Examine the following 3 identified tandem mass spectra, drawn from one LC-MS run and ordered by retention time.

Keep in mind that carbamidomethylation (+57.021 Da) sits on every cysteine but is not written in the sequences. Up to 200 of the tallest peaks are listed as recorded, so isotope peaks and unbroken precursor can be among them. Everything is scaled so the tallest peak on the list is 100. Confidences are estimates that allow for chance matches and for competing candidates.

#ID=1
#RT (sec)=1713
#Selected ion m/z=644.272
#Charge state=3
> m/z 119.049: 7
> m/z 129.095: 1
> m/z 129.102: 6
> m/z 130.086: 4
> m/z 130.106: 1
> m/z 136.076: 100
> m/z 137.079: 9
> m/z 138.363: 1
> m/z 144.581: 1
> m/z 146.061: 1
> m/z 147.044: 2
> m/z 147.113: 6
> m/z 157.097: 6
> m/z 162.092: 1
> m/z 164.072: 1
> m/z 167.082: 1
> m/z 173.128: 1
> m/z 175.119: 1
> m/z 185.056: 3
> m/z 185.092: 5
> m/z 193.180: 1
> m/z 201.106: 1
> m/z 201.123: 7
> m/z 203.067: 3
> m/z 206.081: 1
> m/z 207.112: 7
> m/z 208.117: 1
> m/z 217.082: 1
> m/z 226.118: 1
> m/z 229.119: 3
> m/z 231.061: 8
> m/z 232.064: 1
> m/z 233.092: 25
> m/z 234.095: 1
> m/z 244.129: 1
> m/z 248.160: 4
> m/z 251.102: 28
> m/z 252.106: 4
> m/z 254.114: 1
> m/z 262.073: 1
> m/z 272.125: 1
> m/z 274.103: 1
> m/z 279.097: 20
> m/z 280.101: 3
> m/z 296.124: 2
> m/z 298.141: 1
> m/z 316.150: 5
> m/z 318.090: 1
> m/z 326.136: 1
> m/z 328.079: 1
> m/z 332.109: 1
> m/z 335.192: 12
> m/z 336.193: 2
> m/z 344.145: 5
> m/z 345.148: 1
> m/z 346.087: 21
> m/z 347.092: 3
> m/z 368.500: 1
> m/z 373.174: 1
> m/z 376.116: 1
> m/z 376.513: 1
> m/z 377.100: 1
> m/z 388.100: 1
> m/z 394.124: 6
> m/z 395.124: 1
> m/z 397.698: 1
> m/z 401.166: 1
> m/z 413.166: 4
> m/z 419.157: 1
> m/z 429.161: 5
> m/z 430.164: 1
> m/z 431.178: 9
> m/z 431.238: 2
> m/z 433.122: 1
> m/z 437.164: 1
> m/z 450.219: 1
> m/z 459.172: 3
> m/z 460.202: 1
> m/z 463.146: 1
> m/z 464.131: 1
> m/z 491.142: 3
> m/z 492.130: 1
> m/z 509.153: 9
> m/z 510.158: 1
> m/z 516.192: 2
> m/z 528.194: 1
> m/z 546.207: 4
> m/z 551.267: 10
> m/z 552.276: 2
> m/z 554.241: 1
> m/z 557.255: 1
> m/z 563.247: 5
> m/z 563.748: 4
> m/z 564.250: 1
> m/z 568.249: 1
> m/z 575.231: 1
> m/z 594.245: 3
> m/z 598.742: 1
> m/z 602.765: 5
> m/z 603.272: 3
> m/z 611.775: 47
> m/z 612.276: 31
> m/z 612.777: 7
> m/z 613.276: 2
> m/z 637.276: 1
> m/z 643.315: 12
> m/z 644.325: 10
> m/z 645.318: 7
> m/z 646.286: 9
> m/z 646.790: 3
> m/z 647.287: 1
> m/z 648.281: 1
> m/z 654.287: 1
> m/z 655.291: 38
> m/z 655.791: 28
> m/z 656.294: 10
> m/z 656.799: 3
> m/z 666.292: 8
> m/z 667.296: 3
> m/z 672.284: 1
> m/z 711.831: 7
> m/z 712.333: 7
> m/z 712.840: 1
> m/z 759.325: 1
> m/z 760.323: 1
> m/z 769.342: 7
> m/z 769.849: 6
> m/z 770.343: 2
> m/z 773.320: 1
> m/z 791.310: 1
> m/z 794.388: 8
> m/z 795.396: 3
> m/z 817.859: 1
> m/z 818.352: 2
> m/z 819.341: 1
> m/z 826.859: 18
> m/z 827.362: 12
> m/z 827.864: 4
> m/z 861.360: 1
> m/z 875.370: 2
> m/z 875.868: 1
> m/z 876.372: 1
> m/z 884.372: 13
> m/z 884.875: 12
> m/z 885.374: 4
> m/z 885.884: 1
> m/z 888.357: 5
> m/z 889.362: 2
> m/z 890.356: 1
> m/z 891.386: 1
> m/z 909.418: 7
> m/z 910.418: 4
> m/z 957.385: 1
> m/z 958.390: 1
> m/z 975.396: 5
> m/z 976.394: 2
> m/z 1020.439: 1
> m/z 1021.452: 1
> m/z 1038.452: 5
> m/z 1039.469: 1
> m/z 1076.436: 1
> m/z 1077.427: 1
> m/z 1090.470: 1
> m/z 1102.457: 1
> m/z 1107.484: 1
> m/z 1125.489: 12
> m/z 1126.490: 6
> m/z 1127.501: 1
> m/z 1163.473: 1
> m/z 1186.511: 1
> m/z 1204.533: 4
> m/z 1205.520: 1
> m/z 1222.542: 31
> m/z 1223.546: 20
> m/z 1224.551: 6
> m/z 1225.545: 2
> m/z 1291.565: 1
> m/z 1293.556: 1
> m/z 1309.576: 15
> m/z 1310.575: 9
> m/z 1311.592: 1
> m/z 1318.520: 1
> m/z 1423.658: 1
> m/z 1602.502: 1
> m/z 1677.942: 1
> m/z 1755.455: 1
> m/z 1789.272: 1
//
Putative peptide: YDDDISPSEDKDTDSTK
Conf.: 0.99
Alternative assignments: none
Mods: none
Theoretical neutral mass: 1929.7963 Da
Protein match: Kinesin light chain 1 (KLC1, Q07866)
Taxon: Homo sapiens
Order taken from the database: none
Peak identities: y1-18 129.102, y1-17 130.086, y1-18+i 130.106, imm(Y) 136.076, imm(Y)+i 137.079, y1 147.113, internal SP-28 157.097, internal SP-18 167.082, internal IS-28 173.128, internal DS-18 185.056, internal SP 185.092, internal IS 201.123, internal DS 203.067, internal SE 217.082, internal DI 229.119, internal DD 231.061, internal DD+i 232.064, internal DK 244.129, y2 248.160, a2 251.102, a2+i 252.106, internal SPS-18 254.114, internal SPS 272.125, b2 279.097, b2+i 280.101, internal DIS-18 298.141, internal DIS 316.150, internal SED 332.109, y3 335.192, y3+i 336.193, internal DDI 344.145, internal DDI+i 345.148, internal DDD 346.087, internal DDD+i 347.092, internal EDK 373.174, b3-18 376.116, b3 394.124, b3+i 395.124, y7^2 397.698, internal SPSE 401.166, internal PSED 429.161, internal PSED+i 430.164, internal DDIS 431.178, y4 450.219, internal DDDI 459.172, internal SEDK 460.202, b4-18 491.142, b4 509.153, b4+i 510.158, y5 551.267, y5+i 552.276, y10-18^2 554.241, internal PSEDK 557.255, y10^2 563.247, y10^2+i 563.748, y10^2+2i 564.250, y11-18^2 602.765, y11-18^2+i 603.272, y11^2 611.775, y11^2+i 612.276, y11^2+2i 612.777, y11^2+3i 613.276, y12-18^2 646.286, y12-18^2+i 646.790, y12-18^2+2i 647.287, y6-18 648.281, y12^2 655.291, y12^2+i 655.791, y12^2+2i 656.294, y12^2+3i 656.799, y6 666.292, y6+i 667.296, internal PSEDKD 672.284, y13^2 711.831, y13^2+i 712.333, y13^2+2i 712.840, y14^2 769.342, y14^2+i 769.849, y14^2+2i 770.343, y7 794.388, y7+i 795.396, y15-18^2 817.859, y15-17^2 818.352, y15^2 826.859, y15^2+i 827.362, y15^2+2i 827.864, y16-18^2 875.370, y16-18^2+i 875.868, y16-18^2+2i 876.372, y16^2 884.372, y16^2+i 884.875, y16^2+2i 885.374, y8 909.418, y8+i 910.418, y9-18 1020.439, y9 1038.452, y10-18 1107.484, y10 1125.489, y10+i 1126.490, y10+2i 1127.501, y11-18 1204.533, y11-17 1205.520, y11 1222.542, y11+i 1223.546, y11+2i 1224.551, y11+3i 1225.545, y12-18 1291.565, y12 1309.576, y12+i 1310.575

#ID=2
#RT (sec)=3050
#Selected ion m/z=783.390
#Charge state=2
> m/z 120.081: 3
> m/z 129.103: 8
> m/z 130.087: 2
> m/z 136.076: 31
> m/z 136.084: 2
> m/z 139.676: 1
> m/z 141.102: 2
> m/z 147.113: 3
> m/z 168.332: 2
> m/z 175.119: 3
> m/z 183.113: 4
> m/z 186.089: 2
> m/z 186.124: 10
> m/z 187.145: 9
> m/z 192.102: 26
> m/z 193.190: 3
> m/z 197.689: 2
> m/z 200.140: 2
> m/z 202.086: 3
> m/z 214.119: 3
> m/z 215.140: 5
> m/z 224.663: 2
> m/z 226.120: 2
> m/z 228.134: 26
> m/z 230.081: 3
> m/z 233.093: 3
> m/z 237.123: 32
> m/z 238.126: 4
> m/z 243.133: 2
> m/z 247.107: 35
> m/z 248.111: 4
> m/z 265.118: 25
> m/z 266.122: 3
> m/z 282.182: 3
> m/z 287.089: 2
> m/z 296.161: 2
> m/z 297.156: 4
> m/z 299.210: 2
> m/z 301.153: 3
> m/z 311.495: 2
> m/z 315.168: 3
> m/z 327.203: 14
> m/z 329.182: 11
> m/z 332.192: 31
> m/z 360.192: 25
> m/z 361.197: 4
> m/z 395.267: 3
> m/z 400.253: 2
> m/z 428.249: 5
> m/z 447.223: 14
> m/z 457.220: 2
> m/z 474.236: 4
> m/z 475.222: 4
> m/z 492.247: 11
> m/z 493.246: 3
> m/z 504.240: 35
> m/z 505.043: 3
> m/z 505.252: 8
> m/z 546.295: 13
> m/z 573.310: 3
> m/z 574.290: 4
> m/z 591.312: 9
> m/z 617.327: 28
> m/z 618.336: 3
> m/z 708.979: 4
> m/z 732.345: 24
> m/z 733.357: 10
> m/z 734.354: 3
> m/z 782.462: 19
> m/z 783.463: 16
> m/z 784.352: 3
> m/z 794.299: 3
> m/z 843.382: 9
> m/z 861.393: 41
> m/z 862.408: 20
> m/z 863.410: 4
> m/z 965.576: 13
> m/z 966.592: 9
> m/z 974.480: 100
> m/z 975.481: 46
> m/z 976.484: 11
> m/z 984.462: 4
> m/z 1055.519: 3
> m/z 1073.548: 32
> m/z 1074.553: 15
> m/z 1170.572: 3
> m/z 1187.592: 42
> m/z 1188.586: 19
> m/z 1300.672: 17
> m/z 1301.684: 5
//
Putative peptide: YTLNVLEDLGDGQK at M+1
Conf.: 0.90
Alternative assignments: none
Mods: none
Theoretical neutral mass: 1563.7781 Da
Protein match: Plastin-3 (PLS3, P13797)
Taxon: Homo sapiens
Order taken from the database: Y1-T2, G12-Q13
Peak identities: y1-18 129.103, y1-17 130.087, imm(Y) 136.076, y1 147.113, internal GQ 186.089, internal NV-28 186.124, internal TL-28 187.145, internal LN-28 200.140, internal NV 214.119, internal TL 215.140, internal LN 228.134, a2 237.123, a2+i 238.126, internal LE 243.133, b2-18 247.107, b2-18+i 248.111, b2 265.118, b2+i 266.122, y3-17 315.168, internal LNV 327.203, internal TLN 329.182, y3 332.192, b3-18 360.192, b3-18+i 361.197, internal TLNV 428.249, y4 447.223, b4-18 474.236, b4-17 475.222, b4 492.247, b4+i 493.246, y5 504.240, b5-18 573.310, b5-17 574.290, b5 591.312, y6 617.327, y6+i 618.336, y7 732.345, y8-18 843.382, y8 861.393, y9 974.480, y9+i 975.481, y9+2i 976.484, y10 1073.548, y10+i 1074.553, y11-17 1170.572, y11 1187.592, y11+i 1188.586, y12 1300.672, y12+i 1301.684

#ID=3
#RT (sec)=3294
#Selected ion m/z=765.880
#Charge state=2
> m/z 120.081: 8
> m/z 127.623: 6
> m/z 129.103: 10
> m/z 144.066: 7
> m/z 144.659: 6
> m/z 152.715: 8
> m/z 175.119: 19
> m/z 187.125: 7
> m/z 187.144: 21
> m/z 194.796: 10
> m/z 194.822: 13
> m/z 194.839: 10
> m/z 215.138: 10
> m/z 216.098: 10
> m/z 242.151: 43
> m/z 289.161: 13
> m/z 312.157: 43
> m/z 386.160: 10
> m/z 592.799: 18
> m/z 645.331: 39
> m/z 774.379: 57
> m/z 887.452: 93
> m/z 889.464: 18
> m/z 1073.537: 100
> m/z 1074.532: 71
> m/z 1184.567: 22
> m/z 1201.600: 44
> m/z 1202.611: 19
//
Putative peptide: N(deam)TIQWLENELNR
Conf.: 0.99
Alternative assignments: none
Mods: deamidation on N1
Theoretical neutral mass: 1529.7474 Da
Protein match: Kinesin-1 heavy chain (KIF5B, P33176)
Taxon: Homo sapiens
Order taken from the database: N1-I3, N8-L10
Peak identities: y1 175.119, internal TI-28 187.144, internal TI 215.138, internal IQ 242.151, y2 289.161, b3-18 312.157, y9-17^2 592.799, y5 645.331, y6 774.379, y7 887.452, y8 1073.537, y8+i 1074.532, y9-17 1184.567, y9 1201.600, y9+i 1202.611

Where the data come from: The sample was obtained from Homo sapiens. The protease used was trypsin. Which fragmentation method? HCD.